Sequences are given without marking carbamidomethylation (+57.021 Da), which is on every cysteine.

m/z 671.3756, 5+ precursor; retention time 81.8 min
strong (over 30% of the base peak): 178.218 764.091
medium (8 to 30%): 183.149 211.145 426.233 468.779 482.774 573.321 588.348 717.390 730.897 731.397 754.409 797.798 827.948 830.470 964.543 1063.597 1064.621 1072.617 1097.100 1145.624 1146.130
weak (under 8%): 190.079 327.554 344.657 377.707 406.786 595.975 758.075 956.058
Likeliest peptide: VRLPCQPLVPGPELRPSAAELK(gg)LEALTQR, probability 0.90
Modified residues: a diglycine remnant of ubiquitin on K22
Molecular formula: C147H250N44O43S
Monoisotopic mass: 3351.8449 Da
Precursor mass error: -1.0 ppm
Intensity explained: 46%
Bonds covered: 9 of 28
Taxon: Homo sapiens
Residues whose order the peaks leave open: V1-Q6, G11-L21, A25-R29
What each peak is: {"y5": 588.348, "y6": 717.390, "y7": 830.470, "y8": 1072.617, "y19++": 1097.100, "y20++": 1145.624, "y20+++": 764.091, "b6": 754.409, "b6++": 377.707, "b7++": 426.233, "b8": 964.543, "b8++": 482.774, "b9": 1063.597, "y20++ isotope": 1146.130}

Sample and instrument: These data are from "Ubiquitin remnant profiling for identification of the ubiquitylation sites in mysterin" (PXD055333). The sample under study is from Homo sapiens. The sample: strain: HEK293T; material: cells; genotype: mysterin RING finger mutant (H4014N) overexpression; extract: K-ε-GG ubiquitin remnant peptide enrichment. The proteins had been digested by trypsin. Instrument used: Orbitrap Fusion Lumos. Fragmentation used: HCD.